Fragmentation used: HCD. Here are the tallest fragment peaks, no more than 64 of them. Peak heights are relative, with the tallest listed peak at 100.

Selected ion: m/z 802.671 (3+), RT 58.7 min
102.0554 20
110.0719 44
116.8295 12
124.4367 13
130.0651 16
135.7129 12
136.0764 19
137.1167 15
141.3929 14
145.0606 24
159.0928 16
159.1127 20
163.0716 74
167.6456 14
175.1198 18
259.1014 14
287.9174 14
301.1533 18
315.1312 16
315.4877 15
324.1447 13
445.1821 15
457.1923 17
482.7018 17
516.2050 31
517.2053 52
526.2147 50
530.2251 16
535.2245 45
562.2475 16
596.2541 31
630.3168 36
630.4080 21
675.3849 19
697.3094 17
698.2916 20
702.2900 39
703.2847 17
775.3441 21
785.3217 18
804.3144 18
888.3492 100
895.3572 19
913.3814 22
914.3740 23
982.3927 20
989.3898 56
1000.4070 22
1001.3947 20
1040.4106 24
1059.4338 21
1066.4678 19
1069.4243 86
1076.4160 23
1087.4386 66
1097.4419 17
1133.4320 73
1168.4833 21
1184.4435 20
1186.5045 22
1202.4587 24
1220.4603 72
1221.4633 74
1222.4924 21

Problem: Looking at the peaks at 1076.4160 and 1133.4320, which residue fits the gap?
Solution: Here the gap is 57.0160, a match for glycine (G) with its residue mass of 57.0215.

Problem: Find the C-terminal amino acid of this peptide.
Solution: Glycine [G].

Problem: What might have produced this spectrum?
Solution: GSAGHWTSESSVSGSTGQ[+0.9840]WHSESG
Est. probability: 0.99

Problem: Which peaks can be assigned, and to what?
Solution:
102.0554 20 E immonium
110.0719 44 H immonium
116.8295 12 ?
124.4367 13 ?
130.0651 16 ?
135.7129 12 ?
136.0764 19 ?
137.1167 15 ?
141.3929 14 ?
145.0606 24 b2
159.0928 16 W immonium
159.1127 20 ?
163.0716 74 y2
167.6456 14 ?
175.1198 18 ?
259.1014 14 ?
287.9174 14 ?
301.1533 18 ?
315.1312 16 ?
315.4877 15 ?
324.1447 13 int HW
445.1821 15 ?
457.1923 17 b9++
482.7018 17 ?
516.2050 31 y5
517.2053 52 ?
526.2147 50 ?
530.2251 16 ?
535.2245 45 b11-H2O++
562.2475 16 ?
596.2541 31 b6
630.3168 36 ?
630.4080 21 ?
675.3849 19 ?
697.3094 17 b7
698.2916 20 ?
702.2900 39 y6
703.2847 17 ?
775.3441 21 ?
785.3217 18 ?
804.3144 18 ?
888.3492 100 y8
895.3572 19 b9-H2O
913.3814 22 b9
914.3740 23 ?
982.3927 20 b10-H2O
989.3898 56 y9
1000.4070 22 b10
1001.3947 20 ?
1040.4106 24 ?
1059.4338 21 ?
1066.4678 19 ?
1069.4243 86 b11-H2O
1076.4160 23 y10
1087.4386 66 b11
1097.4419 17 ?
1133.4320 73 y11
1168.4833 21 b12-H2O
1184.4435 20 ?
1186.5045 22 b12
1202.4587 24 y12-H2O
1220.4603 72 y12
1221.4633 74 y12 13C
1222.4924 21 ?

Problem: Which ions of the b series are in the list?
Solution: b2, b6, b7, b9, b10, b11 and b12.